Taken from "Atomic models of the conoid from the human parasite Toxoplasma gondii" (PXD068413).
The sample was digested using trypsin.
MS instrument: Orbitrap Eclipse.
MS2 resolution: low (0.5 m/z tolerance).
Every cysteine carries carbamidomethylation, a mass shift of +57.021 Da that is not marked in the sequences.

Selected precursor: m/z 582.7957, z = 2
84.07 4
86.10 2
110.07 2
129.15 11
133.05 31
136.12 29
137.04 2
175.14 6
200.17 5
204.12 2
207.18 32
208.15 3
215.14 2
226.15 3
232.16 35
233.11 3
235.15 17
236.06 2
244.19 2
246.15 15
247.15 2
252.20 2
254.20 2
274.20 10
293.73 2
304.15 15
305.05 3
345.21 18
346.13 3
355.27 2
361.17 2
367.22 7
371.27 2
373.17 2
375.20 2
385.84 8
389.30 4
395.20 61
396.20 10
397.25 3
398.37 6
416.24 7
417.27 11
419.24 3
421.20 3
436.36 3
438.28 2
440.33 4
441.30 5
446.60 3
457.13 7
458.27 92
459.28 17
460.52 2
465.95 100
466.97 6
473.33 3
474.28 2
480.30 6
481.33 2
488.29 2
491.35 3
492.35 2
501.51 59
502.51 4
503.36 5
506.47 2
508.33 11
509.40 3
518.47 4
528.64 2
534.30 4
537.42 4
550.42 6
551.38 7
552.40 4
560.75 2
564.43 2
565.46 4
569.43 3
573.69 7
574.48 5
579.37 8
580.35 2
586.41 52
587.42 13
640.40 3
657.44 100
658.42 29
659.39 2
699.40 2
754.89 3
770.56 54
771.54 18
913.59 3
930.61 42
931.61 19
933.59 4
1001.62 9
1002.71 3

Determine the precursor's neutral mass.
By the relation M = (m/z − 1.00728) × 2, M is 1163.577 Da.

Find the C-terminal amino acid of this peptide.
R (arginine).

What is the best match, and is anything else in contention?
#1 YACLAKPEGR (99%)

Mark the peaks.
Imm-L/I 86.10, y1 175.14, a2 207.18, y2-NH3 215.14, y2 232.16, b2 235.15, y3 361.17, a3 367.22, y7^2 385.84, b3 395.20, b3 iso1 396.20, y4-H2O 440.33, y4-NH3 441.30, y4 458.27, y4 iso1 459.28, y8^2 465.95, a4 480.30, y9^2 501.51, b4 508.33, b4 iso1 509.40, a5 551.38, y5-NH3 569.43, b5 579.37, b5 iso1 580.35, y5 586.41, y5 iso1 587.42, y6-NH3 640.40, y6 657.44, y6 iso1 658.42, y7 770.56, y7 iso1 771.54, y8-NH3 913.59, y8 930.61, y8 iso1 931.61, b8 933.59, y9 1001.62, y9 iso1 1002.71

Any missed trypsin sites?
There are none.

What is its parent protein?
Adenylate kinase, putative (TGME49_224900, A0A125YJX9), residues 29 to 38.

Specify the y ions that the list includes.
y1, y2, y3, y4, y5, y6, y7, y8 and y9.

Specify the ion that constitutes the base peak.
m/z 657.44 is identified as y6, representing the last 6 residues (AKPEGR), charge 1+.